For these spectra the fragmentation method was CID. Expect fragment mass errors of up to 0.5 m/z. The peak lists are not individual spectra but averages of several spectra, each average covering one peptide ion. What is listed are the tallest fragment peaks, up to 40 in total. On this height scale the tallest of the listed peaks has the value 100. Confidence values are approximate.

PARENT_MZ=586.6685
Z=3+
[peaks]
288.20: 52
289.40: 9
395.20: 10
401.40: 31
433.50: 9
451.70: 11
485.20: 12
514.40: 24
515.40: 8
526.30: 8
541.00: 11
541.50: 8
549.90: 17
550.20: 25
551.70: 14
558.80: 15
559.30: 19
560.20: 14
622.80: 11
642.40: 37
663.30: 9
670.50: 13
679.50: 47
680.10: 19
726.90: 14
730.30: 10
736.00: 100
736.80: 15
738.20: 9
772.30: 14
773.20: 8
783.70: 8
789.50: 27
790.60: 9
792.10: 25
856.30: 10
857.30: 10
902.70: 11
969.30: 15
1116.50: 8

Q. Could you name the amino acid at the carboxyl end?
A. Arginine [R].

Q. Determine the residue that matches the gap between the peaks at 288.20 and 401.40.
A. They sit 113.20 apart, and that matches leucine or isoleucine (L/I) (residue mass 113.08).

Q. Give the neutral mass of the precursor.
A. A neutral mass of 1756.984 Da follows from (m/z − 1.00728) × 3.

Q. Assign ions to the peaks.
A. [(288.20, "y2+ +LR"), (401.40, "y3+ +L"), (514.40, "y4+ +I"), (642.40, "y5+ +Q"), (789.50, "y6+ +F"), (902.70, "y7+ +L"), (451.70, "y7++"), (856.30, "b8+"), (485.20, "b9++ +L"), (1116.50, "b10+ +F"), (622.80, "b11++ +Q"), (679.50, "b12++ +I"), (736.00, "b13++ +L"), (670.50, "b12-H2O++"), (726.90, "b13-H2O++"), (783.70, "b14-H2O++"), (549.90, "b10-H2O++ or y9-H2O++"), (558.80, "b10++ or y9++"), (515.40, "y4+ isotope"), (790.60, "y6+ isotope")]

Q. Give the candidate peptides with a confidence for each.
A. {"DVQNNATLLFQILLR": "almost certain, 99%"}